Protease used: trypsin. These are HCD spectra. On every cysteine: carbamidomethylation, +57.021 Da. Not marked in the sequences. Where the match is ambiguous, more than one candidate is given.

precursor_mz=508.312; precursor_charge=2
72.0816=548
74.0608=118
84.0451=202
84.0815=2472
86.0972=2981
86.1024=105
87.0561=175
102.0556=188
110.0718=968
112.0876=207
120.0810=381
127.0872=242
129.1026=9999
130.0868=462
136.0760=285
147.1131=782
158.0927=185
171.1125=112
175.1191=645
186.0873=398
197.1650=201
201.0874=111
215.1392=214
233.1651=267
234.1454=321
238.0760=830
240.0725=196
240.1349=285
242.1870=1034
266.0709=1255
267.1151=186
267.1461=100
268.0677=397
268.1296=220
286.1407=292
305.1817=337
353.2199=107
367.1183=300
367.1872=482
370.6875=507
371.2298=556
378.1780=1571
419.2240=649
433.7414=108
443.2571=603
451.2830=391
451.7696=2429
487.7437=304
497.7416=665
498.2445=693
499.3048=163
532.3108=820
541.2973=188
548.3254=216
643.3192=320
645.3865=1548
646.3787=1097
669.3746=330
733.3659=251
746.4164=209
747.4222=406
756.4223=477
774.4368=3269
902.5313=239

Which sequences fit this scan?
IKEIINASK
Chance of being right: 99%

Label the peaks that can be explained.
imm(E-H2O) (84.05) | imm(K-NH3) (84.08) | imm(L/I) (86.10) | imm(N) (87.06) | imm(E) (102.06) | y1-H2O (129.10) | y1-NH3 (130.09) | y1 (147.11) | y2 (234.15) | b2 (242.19) | y3 (305.18) | b3-H2O (353.22) | b3 (371.23) | y4 (419.22) | y8-NH3++ (443.26) | y8++ (451.77) | p-H2O++ (499.30) | y5 (532.31) | y7-H2O (756.42) | y7 (774.44) | y8 (902.53)

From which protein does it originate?
DNA-directed RNA polymerase III subunit RPC1 (POLR3A, O14802), residues 1070 to 1078.